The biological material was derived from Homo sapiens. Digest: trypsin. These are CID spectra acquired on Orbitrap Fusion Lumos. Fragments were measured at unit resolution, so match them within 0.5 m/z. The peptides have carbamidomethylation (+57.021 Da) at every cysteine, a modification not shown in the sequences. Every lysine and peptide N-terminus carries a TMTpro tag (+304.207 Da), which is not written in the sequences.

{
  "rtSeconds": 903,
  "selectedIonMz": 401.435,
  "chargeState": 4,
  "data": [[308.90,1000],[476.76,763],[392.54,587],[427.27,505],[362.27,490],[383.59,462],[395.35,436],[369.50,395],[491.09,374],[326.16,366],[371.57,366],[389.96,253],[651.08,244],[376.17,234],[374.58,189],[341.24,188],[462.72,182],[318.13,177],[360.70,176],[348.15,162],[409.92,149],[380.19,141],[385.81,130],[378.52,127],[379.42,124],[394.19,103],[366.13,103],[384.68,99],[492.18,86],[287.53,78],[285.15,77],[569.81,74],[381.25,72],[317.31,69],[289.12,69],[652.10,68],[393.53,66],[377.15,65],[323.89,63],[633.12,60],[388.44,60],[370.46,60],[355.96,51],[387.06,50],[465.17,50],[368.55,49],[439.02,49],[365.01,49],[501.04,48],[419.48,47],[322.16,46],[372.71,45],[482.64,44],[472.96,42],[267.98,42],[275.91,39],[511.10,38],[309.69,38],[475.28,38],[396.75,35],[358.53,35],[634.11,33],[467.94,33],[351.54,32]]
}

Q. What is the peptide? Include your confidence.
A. CHGHGVCDSNR (firm, 98%)

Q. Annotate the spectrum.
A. y2 = 289.12 | y5^2 = 326.16 | b7^3 = 371.57 | y3 = 376.17 | y3 M+1 = 377.15 | y10^3 = 380.19 | b8^3 = 409.92 | b5^2 = 427.27 | b1 = 465.17 | b6^2 = 476.76 | y4 = 491.09 | y4 M+1 = 492.18 | y5 = 651.08 | y5 M+1 = 652.10

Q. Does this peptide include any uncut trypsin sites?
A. No, none.